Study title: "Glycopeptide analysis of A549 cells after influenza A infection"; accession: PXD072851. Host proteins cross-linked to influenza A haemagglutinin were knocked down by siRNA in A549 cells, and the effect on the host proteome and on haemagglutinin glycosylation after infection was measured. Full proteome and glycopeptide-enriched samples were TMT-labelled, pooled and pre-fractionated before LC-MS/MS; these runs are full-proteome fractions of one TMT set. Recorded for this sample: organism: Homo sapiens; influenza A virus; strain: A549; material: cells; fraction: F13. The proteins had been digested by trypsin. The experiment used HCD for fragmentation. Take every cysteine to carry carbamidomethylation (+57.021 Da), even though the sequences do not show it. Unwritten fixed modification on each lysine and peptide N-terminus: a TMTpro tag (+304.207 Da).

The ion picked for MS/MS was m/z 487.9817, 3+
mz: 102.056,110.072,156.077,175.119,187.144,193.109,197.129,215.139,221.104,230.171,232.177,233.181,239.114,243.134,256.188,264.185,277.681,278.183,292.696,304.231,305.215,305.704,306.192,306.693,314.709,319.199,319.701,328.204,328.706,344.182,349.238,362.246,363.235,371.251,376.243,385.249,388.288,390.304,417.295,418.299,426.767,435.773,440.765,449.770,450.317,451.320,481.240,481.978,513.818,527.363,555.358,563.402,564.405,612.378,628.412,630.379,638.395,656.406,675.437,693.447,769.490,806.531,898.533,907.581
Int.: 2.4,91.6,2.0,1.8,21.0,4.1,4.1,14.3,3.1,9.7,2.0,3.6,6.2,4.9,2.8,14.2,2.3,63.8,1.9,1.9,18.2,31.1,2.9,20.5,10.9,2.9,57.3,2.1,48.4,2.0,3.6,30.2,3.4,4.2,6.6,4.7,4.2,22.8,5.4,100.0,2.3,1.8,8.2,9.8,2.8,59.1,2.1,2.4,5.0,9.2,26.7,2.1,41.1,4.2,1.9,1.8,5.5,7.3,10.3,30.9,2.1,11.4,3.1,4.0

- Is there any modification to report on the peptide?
  None to report.

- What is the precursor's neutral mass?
  Taking the proton mass 1.00728 off the m/z and then multiplying by 3 gives 1460.923 Da.

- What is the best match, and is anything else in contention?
  IHTLELK
ID confidence: 0.99

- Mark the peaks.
  451.320 -> y1 +K | 564.405 -> y2 +L | 693.447 -> y3 +E | 806.531 -> y4 +L | 907.581 -> y5 +T | 418.299 -> b1 +I | 555.358 -> b2 +H | 278.183 -> b2 2+ | 656.406 -> b3 +T | 328.706 -> b3 2+ | 769.490 -> b4 +L | 385.249 -> b4 2+ | 898.533 -> b5 +E | 449.770 -> b5 2+ | 675.437 -> y3-H2O | 513.818 -> y6-H2O 2+ | 638.395 -> b3-H2O | 319.701 -> b3-H2O 2+ | 376.243 -> b4-H2O 2+ | 440.765 -> b5-H2O 2+ | 390.304 -> a1 | 527.363 -> a2 | 628.412 -> a3 | 481.978 -> p-H2O 3+ | 187.144 -> internal TL-CO | 197.129 -> internal TL-H2O | 215.139 -> internal TL | 221.104 -> internal HT-H2O | 239.114 -> internal HT | 243.134 -> internal LE | 344.182 -> internal TLE | 481.240 -> internal HTLE | 102.056 -> Imm-E | 110.072 -> Imm-H | 305.215 -> whole tag

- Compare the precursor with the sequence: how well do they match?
  m/z (calc) = 487.9810; error = +1.4 ppm.

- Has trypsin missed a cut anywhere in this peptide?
  Zero.

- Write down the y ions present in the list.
  y1, y2, y3, y4 and y5.